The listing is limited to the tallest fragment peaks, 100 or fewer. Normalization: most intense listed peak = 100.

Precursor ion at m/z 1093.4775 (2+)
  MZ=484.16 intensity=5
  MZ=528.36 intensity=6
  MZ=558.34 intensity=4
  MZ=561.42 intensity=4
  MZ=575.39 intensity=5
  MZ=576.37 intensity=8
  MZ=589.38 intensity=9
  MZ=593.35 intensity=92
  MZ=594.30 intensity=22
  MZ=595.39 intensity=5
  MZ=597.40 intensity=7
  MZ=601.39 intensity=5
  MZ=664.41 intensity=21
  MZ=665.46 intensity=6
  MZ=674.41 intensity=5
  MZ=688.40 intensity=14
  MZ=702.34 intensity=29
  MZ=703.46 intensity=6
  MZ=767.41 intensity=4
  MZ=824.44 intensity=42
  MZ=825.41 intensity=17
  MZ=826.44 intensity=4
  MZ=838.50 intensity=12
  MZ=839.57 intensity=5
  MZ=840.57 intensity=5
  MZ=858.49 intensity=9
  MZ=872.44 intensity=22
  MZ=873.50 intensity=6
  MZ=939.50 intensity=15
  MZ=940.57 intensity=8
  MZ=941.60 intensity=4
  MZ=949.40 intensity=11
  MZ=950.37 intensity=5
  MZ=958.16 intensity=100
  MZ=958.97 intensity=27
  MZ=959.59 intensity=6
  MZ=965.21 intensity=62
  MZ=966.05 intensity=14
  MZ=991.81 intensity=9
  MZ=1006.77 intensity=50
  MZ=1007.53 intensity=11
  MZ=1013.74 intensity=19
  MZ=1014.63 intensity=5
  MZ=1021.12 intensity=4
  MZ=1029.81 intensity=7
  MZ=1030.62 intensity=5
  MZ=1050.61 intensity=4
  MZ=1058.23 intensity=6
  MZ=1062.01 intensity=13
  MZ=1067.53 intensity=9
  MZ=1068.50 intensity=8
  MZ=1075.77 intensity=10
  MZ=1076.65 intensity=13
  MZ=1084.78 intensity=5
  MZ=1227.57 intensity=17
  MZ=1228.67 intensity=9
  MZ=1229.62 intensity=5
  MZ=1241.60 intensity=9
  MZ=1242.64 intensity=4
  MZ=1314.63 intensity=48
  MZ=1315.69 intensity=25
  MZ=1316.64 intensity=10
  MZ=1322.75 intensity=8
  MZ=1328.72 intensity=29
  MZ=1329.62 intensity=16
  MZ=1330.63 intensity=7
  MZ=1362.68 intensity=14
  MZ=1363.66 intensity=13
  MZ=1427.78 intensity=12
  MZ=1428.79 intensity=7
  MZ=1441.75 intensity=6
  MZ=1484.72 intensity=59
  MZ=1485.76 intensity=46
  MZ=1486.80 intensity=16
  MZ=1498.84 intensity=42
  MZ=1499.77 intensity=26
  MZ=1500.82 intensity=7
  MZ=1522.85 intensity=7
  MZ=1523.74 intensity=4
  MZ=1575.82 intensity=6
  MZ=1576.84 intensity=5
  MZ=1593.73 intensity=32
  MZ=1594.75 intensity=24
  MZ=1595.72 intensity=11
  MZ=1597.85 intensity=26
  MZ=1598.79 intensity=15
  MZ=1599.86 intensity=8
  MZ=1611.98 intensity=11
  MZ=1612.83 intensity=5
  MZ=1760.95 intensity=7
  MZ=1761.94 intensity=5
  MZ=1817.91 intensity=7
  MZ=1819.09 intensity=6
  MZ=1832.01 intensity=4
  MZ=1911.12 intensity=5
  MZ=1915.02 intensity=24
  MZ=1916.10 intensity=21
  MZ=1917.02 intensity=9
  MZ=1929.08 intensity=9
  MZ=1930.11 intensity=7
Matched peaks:
561.42 a(5)
575.39 y(5)-H2O
576.37 y(5)-NH3
589.38 b(5)
593.35 y(5)
594.30 y(5) isotope
664.41 y(6)
665.46 y(6) isotope
674.41 a(6)
702.34 b(6)
703.46 b(6) isotope
824.44 y(7)
825.41 y(7) isotope
872.44 b(8)
873.50 b(8) isotope
939.50 y(8)
940.57 y(8) isotope
958.16 y(17)++
959.59 b(9)
1006.77 y(18)++
1067.53 y(9)
1068.50 y(9) isotope
1227.57 y(10)
1228.67 y(10) isotope
1314.63 y(11)
1315.69 y(11) isotope
1362.68 b(12)
1363.66 b(12) isotope
1427.78 y(12)
1428.79 y(12) isotope
1484.72 y(13)
1485.76 y(13) isotope
1575.82 b(14)-H2O
1593.73 b(14)
1594.75 b(14) isotope
1597.85 y(14)
1598.79 y(14) isotope
1760.95 y(15)
1761.94 y(15) isotope
1817.91 y(16)
1819.09 y(16) isotope
1915.02 y(17)
1916.10 y(17) isotope
What it could be:
#1 C[Propionamide]PPGYIGLSC[Carbamidomethyl]QDC[Carbamidomethyl]APGYTR: 90%
Modifications: propionamide on C1, carbamidomethylation on C10 and carbamidomethylation on C13 | Molecular formula: C92H140N26O30S3 | Calculated monoisotopic mass: 2184.9391 Da | Bond coverage: 14 of 18 | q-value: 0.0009 | From protein: Basement membrane-specific heparan sulfate proteoglycan core protein (HSPG2, P98160) | Taxon: Homo sapiens | Observed mass: 2184.940 Da

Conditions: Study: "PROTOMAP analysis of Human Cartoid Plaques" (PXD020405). Material from Homo sapiens was analysed. The study compares the proteome of ruptured (ulcerated) regions of human carotid atherosclerotic plaques with stable plaque tissue from the same specimens, using the PROTOMAP approach. Conditions of this sample: material: carotid atherosclerotic plaque tissue; clinical group: carotid atherosclerosis; method: SDS-PAGE in-gel tryptic digest, label-free LC-MS/MS; fraction: gel band 2. Proteins were proteolysed with trypsin. Peptide fragmentation: CID. Fragment m/z values are accurate only to about 0.5.